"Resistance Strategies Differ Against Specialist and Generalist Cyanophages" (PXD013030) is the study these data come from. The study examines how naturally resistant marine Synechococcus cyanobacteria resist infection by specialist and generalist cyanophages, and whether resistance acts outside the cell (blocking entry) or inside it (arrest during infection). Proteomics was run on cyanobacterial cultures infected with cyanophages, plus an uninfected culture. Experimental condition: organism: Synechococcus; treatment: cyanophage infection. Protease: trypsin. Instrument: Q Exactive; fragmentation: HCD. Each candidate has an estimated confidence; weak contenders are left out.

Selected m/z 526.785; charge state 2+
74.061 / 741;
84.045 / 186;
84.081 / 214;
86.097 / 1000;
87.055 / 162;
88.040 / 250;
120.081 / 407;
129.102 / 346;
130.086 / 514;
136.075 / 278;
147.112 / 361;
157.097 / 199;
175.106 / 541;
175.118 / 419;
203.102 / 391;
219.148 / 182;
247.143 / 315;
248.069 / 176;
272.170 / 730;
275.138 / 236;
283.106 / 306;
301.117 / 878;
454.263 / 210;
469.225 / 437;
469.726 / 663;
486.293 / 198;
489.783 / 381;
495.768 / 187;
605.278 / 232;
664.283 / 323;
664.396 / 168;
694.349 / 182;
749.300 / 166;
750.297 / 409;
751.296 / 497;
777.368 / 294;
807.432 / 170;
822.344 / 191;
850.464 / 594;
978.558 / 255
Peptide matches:
* TTGEAVAYLK (90%)
PTMs: none; Formula: C47H77N11O16; Theoretical neutral mass: 1051.5550 Da; Share of listed intensity explained: 37%; Bond coverage: 3 of 9; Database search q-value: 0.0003; Precursor neutral mass: 1051.555 Da; Residues the ladder does not order: G3-E4, A5-L9
Interpreted peaks: 147.11 y1, 664.40 y6, 850.46 y8, 203.10 b2, 129.10 y1-H2O, 130.09 y1-NH3, 74.06 a1, 175.11 a2, 84.05 imm E-H2O, 84.08 imm K-NH3, 86.10 imm L/I, 136.08 imm Y